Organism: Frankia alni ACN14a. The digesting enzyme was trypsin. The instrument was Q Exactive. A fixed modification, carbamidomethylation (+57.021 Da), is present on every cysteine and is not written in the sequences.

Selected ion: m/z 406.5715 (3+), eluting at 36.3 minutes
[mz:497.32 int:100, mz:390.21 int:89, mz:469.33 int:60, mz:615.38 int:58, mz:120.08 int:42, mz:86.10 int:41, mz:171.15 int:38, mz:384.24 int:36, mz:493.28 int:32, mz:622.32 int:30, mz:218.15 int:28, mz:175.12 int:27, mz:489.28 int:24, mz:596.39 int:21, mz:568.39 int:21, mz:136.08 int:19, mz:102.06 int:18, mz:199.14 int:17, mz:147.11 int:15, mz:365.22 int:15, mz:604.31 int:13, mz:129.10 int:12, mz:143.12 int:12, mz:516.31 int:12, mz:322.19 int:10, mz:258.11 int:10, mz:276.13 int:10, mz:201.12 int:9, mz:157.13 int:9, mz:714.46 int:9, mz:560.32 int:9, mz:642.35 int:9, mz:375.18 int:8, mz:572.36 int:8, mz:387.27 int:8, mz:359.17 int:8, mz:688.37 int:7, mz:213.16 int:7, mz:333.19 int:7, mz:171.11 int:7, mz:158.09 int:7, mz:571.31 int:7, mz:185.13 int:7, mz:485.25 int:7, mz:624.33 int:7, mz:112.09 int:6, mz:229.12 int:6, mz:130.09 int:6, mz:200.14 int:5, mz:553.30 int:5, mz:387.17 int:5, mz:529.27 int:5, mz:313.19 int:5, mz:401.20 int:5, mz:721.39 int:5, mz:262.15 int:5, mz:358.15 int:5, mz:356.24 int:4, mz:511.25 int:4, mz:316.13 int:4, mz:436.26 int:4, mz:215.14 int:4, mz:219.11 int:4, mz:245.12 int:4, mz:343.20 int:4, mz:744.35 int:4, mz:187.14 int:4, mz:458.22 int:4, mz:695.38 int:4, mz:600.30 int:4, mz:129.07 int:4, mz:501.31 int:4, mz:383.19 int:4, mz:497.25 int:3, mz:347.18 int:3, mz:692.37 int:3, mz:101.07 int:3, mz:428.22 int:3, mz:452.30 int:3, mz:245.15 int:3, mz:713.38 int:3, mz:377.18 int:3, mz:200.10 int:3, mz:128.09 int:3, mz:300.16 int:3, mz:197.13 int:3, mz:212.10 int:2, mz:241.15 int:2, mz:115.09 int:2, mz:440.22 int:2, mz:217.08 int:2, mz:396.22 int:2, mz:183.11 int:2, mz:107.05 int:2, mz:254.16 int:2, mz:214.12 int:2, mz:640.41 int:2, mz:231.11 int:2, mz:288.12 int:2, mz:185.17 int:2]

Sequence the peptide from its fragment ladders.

Precursor m/z = 406.5715, charge = 3+, neutral mass = 1216.693 Da.

The y ladder begins at 19.018 (water plus a proton) and is read from the C-terminus:
y1 147.11: +128.09 = K
y2 218.15: +71.04 = A
y3 365.22: +147.07 = F
y4 436.26: +71.04 = A
y5 493.28: +57.02 = G
y6 622.32: +129.04 = E
y7 721.39: +99.07 = V
Final y -> MH+: 496.31 = a gap that this step does not resolve

Series: b; read from: N-terminus; start: a proton (1.007):
b ion 384.24: +383.23 = a gap that this step does not resolve
b ion 497.32: +113.08 = L/I
b ion 596.39: +99.07 = V

That gives [gap 383.23]LVEGAFAK; these steps do not settle the rest. L stands for leucine or isoleucine, which have the same mass.

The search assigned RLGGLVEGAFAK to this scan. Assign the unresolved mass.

- RLGG: calculated 383.228, observed 383.23
Total: 1216.693 Da calculated, 1216.693 Da from the precursor.

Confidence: 99%
Peak identities:
147.11  y1
218.15  y2
365.22  y3
183.11  y3++
436.26  y4
493.28  y5
622.32  y6
721.39  y7
384.24  b4
497.32  b5
596.39  b6
129.10  y1-H2O
130.09  y1-NH3
200.14  y2-H2O
201.12  y2-NH3
604.31  y6-H2O
356.24  a4
469.33  a5
568.39  a6
258.11  EGA internal
276.13  GAF internal
86.10  imm. L/I
102.06  imm. E
112.09  imm. R-NH3
120.08  imm. F
Likely co-fragmented peptide: VVVELVR/2 at m/z 407.26, with y1 175.12, b2 199.14, y3 387.27, y4 516.31, y5 615.38, y6 714.46